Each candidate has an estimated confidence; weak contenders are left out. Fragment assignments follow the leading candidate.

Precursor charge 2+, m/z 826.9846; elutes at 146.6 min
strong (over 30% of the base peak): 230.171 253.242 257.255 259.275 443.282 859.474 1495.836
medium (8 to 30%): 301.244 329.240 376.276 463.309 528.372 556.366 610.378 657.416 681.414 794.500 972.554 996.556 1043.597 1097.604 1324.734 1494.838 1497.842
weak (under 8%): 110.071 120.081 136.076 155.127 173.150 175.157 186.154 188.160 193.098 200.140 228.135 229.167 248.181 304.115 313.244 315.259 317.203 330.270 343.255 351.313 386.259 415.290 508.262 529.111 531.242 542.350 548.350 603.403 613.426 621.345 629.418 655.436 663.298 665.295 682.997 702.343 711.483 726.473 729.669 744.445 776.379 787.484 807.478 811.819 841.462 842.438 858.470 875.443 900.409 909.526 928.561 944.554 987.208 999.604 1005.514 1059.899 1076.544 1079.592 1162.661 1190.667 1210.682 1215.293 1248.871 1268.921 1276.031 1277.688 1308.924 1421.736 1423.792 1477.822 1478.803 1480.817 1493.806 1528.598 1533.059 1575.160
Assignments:
  230.171 intact tag
  859.474 b6
  443.282 b2
  681.414 y4
  301.244 a1
  610.378 y3
  1043.597 b8
  1097.604 y8
  463.309 y2
  996.556 y7
  376.276 y1
  657.416 b4
  556.366 b3
  794.500 y5
  329.240 b1
  528.372 a3
  1324.734 y10
  972.554 b7
  1190.667 b9
  1210.682 y9
  415.290 a2
  744.445 b5
  1277.688 b10
  841.462 b6-H2O
  909.526 y6
  1079.592 y8-H2O
  629.418 a4
  120.081 immonium F
  304.115 TSD internal
Best candidate: (tmt)-VNLTSDIAFSK(tmt)
Assignment confidence: very strong, 99%
Calculated monoisotopic mass: 1651.9551 Da
Explained intensity: 49%
Taxon: Mytilus galloprovincialis

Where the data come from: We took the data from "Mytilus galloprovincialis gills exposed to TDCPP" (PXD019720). Organism(s): Mytilus galloprovincialis. Experimental condition: run type: fraction series; material: gills; mixed conditions: control, solvent control (acetone) and TDCPP 10 µg/L at 7 and 28 days; extract: high pH reversed-phase peptide fraction; fraction: fraction 6. The peptides result from digestion with trypsin. The instrument was LTQ Orbitrap Elite.